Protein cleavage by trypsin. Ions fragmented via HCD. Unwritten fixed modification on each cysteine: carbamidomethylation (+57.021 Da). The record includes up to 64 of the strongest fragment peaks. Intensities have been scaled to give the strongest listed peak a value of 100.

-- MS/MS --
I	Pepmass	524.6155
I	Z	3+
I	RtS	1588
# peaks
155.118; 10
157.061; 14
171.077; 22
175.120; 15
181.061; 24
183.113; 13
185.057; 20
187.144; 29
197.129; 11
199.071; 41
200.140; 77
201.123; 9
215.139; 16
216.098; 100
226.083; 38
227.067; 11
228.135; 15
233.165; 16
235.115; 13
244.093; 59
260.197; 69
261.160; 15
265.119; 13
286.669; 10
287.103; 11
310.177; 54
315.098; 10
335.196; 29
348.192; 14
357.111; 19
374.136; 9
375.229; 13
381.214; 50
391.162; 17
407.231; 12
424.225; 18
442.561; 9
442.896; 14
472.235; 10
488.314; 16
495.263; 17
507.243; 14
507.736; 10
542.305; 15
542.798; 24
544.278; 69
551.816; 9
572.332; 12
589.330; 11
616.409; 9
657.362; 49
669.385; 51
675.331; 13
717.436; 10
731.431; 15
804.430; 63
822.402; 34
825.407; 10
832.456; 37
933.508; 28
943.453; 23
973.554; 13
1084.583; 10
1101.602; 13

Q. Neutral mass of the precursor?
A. Applying (m/z − 1.00728) × 3 yields 1570.825 Da.

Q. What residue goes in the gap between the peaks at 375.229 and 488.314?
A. Observed difference: 113.085. Matching residue: leucine or isoleucine (L/I). Residue mass: 113.084.

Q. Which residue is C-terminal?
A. Lysine (K).

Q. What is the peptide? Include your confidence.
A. NENIQEIDKIDLK
Est. probability: 99%
Next best: -

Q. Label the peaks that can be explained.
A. a2 216.098; y2 260.197; b2 244.093; b2-H2O 226.083; y9-NH3 2+ 542.798; y4 488.314; y9-H2O 2+ 542.305; y6 731.431; y8 973.554; y9 1101.602; y3 375.229; b2-NH3 227.067; y9-NH3 1084.583; y5 616.409

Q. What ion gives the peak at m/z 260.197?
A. m/z 260.197 is identified as y2, representing the last 2 residues (LK), charge 1+.